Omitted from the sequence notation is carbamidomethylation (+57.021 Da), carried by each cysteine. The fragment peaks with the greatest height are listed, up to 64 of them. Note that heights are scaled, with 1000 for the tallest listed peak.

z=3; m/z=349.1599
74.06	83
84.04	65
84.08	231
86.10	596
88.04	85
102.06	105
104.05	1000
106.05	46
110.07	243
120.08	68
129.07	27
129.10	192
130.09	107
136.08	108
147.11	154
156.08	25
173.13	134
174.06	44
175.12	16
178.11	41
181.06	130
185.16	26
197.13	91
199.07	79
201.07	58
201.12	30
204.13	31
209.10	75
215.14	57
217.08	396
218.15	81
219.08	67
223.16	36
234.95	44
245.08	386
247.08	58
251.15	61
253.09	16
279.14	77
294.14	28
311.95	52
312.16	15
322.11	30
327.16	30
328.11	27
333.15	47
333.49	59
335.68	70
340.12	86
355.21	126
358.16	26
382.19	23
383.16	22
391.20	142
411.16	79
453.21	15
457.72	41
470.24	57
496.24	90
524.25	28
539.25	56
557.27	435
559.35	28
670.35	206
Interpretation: MDEISDHAK, near certain, 99%
Monoisotopic mass: 1044.4546 Da; Error: +3.1 ppm; From protein: Eukaryotic translation initiation factor 5 (EIF5, P55010); Residues: 216-224; Species: Homo sapiens
Peak identities: 104.05 -> imm. M, 86.10 -> imm. L/I, 557.27 -> y5, 217.08 -> DE-CO internal, 245.08 -> DE internal, 110.07 -> imm. H, 84.08 -> imm. K-NH3, 670.35 -> y6, 129.10 -> y1-H2O, 147.11 -> y1, 391.20 -> y7-H2O++, 355.21 -> y3, 130.09 -> y1-NH3, 102.06 -> imm. E, 340.12 -> SDH internal, 88.04 -> imm. D, 74.06 -> y1++, 218.15 -> y2, 411.16 -> SDHA internal, 279.14 -> y5++, 209.10 -> HA internal, 335.68 -> y6++, 219.08 -> a2, 84.04 -> imm. E-H2O, 247.08 -> b2, 470.24 -> y4, 539.25 -> y5-H2O, 178.11 -> y3++, 201.12 -> y2-NH3, 322.11 -> SDH-H2O internal, 358.16 -> DEI internal, 253.09 -> DH internal, 453.21 -> y4-NH3

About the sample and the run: The sample analysed here came from Homo sapiens. Proteolysis: trypsin. Peptide fragmentation: HCD.